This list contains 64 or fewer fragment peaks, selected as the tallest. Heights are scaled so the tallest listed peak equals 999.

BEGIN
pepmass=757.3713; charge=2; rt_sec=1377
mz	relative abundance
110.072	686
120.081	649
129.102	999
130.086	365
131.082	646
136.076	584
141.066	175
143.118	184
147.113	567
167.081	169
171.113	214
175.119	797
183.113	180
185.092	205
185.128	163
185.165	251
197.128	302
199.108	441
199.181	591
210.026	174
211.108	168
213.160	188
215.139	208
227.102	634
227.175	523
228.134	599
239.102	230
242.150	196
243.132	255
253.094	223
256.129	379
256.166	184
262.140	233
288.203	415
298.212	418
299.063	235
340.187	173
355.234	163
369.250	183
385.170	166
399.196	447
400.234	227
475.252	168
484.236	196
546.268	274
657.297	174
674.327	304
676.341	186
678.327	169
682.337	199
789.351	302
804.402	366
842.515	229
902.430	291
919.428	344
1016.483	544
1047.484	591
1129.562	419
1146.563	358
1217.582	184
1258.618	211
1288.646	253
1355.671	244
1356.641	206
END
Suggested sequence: [Carbamidomethyl]-TPELNLDQFHDK
Confidence: 75%
Other contenders: none of these (25%)
Precursor neutral mass: 1512.728 Da
Fragment matches: 147.113 -> y1 +K | 262.140 -> y2 +D | 399.196 -> y3 +H | 546.268 -> y4 +F | 674.327 -> y5 +Q | 789.351 -> y6 +D | 902.430 -> y7 +L | 1016.483 -> y8 +N | 1129.562 -> y9 +L | 1258.618 -> y10 +E | 1355.671 -> y11 +P | 678.327 -> y11²⁺ | 256.129 -> b2 +[Carbamidomethyl]-TP | 385.170 -> b3 +E | 129.102 -> y1-H2O | 130.086 -> y1-NH3 | 657.297 -> y5-NH3 | 131.082 -> a1 | 228.134 -> a2 | 340.187 -> internal-PEL | 682.337 -> internal-PELNLD | 110.072 -> immonium H | 120.081 -> immonium F

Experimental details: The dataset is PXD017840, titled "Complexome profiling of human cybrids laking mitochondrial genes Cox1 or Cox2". In terms of species, the sample is from Homo sapiens. Experimental condition: run type: fraction series; strain: 143B osteosarcoma-derived cybrid; genotype: lacking mitochondrial MT-CO2 (Cox2); extract: blue-native gel slice, in-gel tryptic digest; fraction: 32. Enzyme: trypsin. Fragment spectra were generated by HCD and measured on Q Exactive.